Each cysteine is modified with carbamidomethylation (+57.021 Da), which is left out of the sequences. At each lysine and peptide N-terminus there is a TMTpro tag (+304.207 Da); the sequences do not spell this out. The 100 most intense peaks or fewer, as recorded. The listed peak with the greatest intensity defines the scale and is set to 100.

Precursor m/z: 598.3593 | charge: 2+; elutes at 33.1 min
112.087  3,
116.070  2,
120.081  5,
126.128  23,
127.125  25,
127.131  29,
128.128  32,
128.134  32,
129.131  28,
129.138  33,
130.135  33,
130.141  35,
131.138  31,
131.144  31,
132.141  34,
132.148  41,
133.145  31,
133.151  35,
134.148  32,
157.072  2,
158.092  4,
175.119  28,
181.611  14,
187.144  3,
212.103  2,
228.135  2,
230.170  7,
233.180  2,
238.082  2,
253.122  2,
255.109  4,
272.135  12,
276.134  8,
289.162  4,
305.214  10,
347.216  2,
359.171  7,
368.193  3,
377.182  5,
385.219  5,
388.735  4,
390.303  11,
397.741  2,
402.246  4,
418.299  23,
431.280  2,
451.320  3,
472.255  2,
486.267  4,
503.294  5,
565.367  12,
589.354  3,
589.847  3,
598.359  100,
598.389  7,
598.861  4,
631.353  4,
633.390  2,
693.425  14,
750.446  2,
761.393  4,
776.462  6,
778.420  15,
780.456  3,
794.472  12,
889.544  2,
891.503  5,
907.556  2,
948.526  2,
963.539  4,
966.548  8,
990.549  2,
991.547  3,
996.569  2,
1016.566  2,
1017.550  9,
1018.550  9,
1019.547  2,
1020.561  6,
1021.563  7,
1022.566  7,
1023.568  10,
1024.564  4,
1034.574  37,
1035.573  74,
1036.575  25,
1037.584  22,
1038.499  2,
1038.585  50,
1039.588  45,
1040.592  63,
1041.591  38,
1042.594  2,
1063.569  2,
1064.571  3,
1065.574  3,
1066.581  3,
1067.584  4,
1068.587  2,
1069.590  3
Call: IFQTLNR
Chance of being right: 0.99
Modified residues: only the fixed ones
Chemical formula: C48[13C]7H91N13[15N]2O14
Intensity explained: 60%
Protein: Ubiquitin-associated domain-containing protein 1 (UBAC1, Q9BSL1)
Organism: Homo sapiens
Order not shown by the fragments: none
Peak assignments:
112.087 immonium R-NH3
120.081 immonium F
126.128 tag reporter
127.125 tag reporter
127.131 tag reporter
128.128 tag reporter
128.134 tag reporter
129.131 tag reporter
129.138 tag reporter
130.135 tag reporter
130.141 tag reporter
131.138 tag reporter
131.144 tag reporter
132.141 tag reporter
132.148 tag reporter
133.145 tag reporter
133.151 tag reporter
134.148 tag reporter
158.092 y1-NH3+
175.119 y1+
272.135 y2-NH3+
289.162 y2+
305.214 intact tag
359.171 FQT-H2O internal
377.182 FQT internal
385.219 y3-NH3+
390.303 a1+
402.246 y3+
418.299 b1+
486.267 y4-NH3+
503.294 y4+
565.367 b2+
589.354 parent-H2O++
589.847 parent-NH3++
598.359 parent++
598.861 parent++ M+1
631.353 y5+
693.425 b3+
761.393 y6-NH3+
776.462 b4-H2O+
778.420 y6+
794.472 b4+
889.544 b5-H2O+
907.556 b5+

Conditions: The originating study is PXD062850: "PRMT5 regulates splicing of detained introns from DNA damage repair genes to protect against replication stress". The sample derives from Homo sapiens. Recorded for this sample: material: Merkel cell carcinoma cells. Proteins were subjected to digestion with trypsin. Mass spectrometer Orbitrap Eclipse, fragmentation HCD.